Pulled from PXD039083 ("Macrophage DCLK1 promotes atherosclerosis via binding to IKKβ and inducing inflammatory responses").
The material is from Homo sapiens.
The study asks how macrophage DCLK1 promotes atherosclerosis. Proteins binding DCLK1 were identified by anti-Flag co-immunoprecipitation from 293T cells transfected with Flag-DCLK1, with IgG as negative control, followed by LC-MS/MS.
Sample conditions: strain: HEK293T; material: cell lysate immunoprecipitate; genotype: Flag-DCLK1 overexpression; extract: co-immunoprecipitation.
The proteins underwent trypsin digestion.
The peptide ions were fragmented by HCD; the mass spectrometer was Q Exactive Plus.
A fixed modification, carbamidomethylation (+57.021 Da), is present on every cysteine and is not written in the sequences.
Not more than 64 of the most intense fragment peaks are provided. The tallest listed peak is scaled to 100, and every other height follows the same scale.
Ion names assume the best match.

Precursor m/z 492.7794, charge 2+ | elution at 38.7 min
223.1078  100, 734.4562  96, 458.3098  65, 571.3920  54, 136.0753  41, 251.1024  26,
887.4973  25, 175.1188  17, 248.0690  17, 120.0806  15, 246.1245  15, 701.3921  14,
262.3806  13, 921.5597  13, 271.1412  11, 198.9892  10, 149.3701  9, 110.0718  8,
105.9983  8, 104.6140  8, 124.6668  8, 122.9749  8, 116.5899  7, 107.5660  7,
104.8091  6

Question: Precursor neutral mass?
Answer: 983.544 Da, calculated as (m/z − 1.00728) × 2.

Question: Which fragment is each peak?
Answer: 223.1078 = a2, 734.4562 = y6, 458.3098 = y4, 571.3920 = y5, 136.0753 = immonium Y, 251.1024 = b2, 175.1188 = y1

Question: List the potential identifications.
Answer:
- SYYLGLLR [0.99]

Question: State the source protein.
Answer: Intraflagellar transport protein 74 homolog (IFT74, Q96LB3), residues 95 to 102.

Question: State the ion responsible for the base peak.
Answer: m/z 223.1078 is a2: the first 2 residues (SY), charge 1+, minus CO.

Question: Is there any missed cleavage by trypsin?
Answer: None.